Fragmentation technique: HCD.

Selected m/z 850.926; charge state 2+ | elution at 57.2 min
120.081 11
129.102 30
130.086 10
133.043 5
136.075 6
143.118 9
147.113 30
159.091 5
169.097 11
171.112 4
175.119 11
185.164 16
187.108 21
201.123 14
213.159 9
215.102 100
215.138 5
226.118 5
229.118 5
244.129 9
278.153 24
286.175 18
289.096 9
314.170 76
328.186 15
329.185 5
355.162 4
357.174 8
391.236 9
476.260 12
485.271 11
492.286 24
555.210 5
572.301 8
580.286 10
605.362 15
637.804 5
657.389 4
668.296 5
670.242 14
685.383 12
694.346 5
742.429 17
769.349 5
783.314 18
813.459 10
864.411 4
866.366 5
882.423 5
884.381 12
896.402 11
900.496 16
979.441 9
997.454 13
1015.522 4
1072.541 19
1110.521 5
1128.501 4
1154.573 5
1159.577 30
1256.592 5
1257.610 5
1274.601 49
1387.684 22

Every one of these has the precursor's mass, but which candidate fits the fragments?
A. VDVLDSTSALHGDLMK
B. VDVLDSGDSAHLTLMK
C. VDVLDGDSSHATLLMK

VDVLDSGDSAHLTLMK (B). A count of matched b and y ions gives 12 for A, 18 for B and 14 for C.

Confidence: high, 99%
Labelled peaks:
* 129.102 = y1-18
* 130.086 = y1-17
* 147.113 = y1
* 185.164 = VL-28 internal
* 187.108 = a2
* 201.123 = LD-28 internal
* 213.159 = VL internal
* 215.102 = b2
* 215.138 = LT internal
* 229.118 = LD internal
* 278.153 = y2
* 286.175 = a3
* 314.170 = b3
* 328.186 = DVL internal
* 391.236 = y3
* 492.286 = y4
* 580.286 = y11^2+
* 605.362 = y5
* 637.804 = y12^2+
* 694.346 = y13^2+
* 742.429 = y6
* 813.459 = y7
* 900.496 = y8
* 1015.522 = y9
* 1072.541 = y10
* 1159.577 = y11
* 1256.592 = y12-18
* 1274.601 = y12
* 1387.684 = y13